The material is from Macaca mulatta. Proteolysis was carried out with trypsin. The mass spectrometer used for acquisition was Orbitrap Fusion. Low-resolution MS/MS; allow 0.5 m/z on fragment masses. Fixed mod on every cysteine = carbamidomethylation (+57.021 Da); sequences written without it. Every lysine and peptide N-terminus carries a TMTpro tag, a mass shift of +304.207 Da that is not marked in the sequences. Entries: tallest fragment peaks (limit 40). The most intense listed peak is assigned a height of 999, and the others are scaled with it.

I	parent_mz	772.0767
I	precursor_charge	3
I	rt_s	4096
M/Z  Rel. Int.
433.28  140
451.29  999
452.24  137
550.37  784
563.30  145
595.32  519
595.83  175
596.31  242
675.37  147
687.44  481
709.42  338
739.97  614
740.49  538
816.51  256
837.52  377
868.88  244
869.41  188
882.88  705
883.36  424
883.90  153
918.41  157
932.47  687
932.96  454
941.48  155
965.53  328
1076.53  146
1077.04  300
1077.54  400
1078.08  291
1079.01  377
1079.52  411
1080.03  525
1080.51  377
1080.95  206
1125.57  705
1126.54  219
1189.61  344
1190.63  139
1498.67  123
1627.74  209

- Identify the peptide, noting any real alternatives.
  QYLQQCPFEEHVK
Probability correct: 99%
Alternatives: none close

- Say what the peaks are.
  451.29  y1+ +K
550.37  y2+ +V
687.44  y3+ +H
816.51  y4+ +E
1189.61  y7+ +PFE
595.32  y7++
675.37  y8++ +C
941.48  y12++
433.28  b1+ +Q
709.42  b3+ +YL
837.52  b4+ +Q
965.53  b5+ +Q
1125.57  b6+ +C
563.30  b6++
1498.67  b9+ +PFE
1627.74  b10+ +E
882.88  b11++ +H
932.47  b12++ +V
452.24  y1+ iso1
1126.54  b6+ iso1
1190.63  y7+ iso1

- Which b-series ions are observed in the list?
  b1, b3, b4, b5, b6, b9, b10, b11 and b12.